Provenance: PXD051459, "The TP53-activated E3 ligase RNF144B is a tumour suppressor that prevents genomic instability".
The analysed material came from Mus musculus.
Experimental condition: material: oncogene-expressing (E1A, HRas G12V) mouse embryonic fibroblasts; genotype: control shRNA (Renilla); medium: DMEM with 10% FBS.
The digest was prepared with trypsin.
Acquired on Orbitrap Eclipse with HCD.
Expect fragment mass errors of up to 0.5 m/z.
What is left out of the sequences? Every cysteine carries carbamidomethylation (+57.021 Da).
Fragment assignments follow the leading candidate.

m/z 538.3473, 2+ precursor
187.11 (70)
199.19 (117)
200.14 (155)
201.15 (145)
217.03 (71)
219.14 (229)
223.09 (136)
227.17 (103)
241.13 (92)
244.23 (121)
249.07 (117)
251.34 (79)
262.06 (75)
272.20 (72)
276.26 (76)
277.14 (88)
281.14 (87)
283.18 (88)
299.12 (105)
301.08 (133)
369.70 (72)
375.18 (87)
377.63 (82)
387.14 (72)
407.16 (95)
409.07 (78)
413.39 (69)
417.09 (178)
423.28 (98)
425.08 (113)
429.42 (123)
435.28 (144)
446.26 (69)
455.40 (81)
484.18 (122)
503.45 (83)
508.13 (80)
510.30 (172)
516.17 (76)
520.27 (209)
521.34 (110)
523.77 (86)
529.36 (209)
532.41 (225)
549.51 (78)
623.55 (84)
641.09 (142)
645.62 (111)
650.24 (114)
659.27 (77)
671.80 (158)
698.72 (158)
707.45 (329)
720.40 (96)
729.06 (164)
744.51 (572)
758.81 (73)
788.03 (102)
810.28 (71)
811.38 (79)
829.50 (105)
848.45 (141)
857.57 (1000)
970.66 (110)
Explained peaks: [(857.57, "b8"), (744.51, "b7"), (219.14, "y2"), (532.41, "b5"), (529.36, "precursor-18^2"), (435.28, "b4"), (199.19, "b2"), (970.66, "b9"), (413.39, "y4-18")]
Best match: VVVHPLVLLS
Conf.: confident, 99%
Elemental formula: C52H90N12O12 | Precursor mass error: -0.1 ppm | Intensity explained: 31% | Observed mass: 1074.680 Da | Order not fixed by the main ion series: V3-H4, L6-V7